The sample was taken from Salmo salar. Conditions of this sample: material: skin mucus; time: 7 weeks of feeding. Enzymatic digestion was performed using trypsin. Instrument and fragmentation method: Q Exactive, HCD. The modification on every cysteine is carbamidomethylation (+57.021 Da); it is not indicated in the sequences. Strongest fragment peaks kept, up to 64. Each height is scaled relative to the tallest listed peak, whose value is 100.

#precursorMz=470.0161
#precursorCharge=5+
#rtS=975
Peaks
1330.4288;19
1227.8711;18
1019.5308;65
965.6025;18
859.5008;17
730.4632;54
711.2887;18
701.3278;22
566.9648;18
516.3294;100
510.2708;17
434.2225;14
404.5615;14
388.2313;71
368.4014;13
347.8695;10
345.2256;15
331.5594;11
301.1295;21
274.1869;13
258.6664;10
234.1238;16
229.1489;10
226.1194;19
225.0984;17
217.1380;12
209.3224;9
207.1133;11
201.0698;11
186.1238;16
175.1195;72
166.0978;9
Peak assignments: 175.1195 = y1 | 225.0984 = int SH | 258.6664 = y4++ | 274.1869 = y2 | 301.1295 = int YH | 388.2313 = y3 | 510.2708 = y8++ | 516.3294 = y4 | 730.4632 = y6 | 859.5008 = y7 | 1019.5308 = y8
Interpretation: MNFSHGSHEYHCETIKNVR
Reliability: 0.90
Mods: only the fixed ones | Formula: C99H148N32O31S2 | Precursor error: +0.5 ppm | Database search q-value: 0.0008 | Observed mass: 2345.044 Da